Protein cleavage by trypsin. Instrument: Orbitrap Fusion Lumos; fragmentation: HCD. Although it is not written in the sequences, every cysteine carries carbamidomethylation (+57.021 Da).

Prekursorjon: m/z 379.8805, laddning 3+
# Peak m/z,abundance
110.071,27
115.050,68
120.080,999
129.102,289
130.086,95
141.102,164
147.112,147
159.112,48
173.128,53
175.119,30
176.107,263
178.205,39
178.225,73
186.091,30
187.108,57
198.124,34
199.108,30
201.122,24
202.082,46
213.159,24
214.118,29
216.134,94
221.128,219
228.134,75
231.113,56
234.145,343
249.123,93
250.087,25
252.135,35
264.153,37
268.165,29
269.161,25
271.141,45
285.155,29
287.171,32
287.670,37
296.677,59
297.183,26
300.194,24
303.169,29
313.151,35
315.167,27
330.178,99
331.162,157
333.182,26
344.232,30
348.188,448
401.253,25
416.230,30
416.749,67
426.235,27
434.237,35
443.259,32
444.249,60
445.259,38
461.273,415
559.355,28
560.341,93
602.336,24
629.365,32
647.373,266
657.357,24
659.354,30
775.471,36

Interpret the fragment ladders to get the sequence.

For precursor m/z 379.8805 and charge 3+: neutral mass 1136.620 Da.

y ladder (C-terminus first), start = water + proton (19.018):
y1 147.112: +128.094 = K
y2 234.145: +87.033 = S
y3 348.188: +114.043 = N
y4 461.273: +113.085 = L/I
y5 560.341: +99.068 = V
y6 647.373: +87.032 = S
Difference between MH+ and the last y ion: 490.25 = an unresolved gap

These steps get as far as (490.25 Da)SVLNSK, leaving the gaps open. I and L are not distinguished.

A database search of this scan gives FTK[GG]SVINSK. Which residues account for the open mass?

490.25 Da is FTK[GG], whose residues add up to 490.254.
Whole peptide: calculated 1136.619 Da, measured 1136.620.

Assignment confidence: 99%
Labelled peaks:
147.11,y1
234.15,y2
348.19,y3
461.27,y4
560.34,y5
647.37,y6
445.26,y7(2+)
249.12,b2
129.10,y1-18
130.09,y1-17
216.13,y2-18
330.18,y3-18
331.16,y3-17
443.26,y4-18
444.25,y4-17
629.37,y6-18
231.11,b2-18
659.35,b5-18
221.13,a2
159.11,internal SV-28
187.11,internal SV
202.08,internal NS
213.16,internal VI
228.13,internal IN
300.19,internal SVI
315.17,internal INS
120.08,immonium F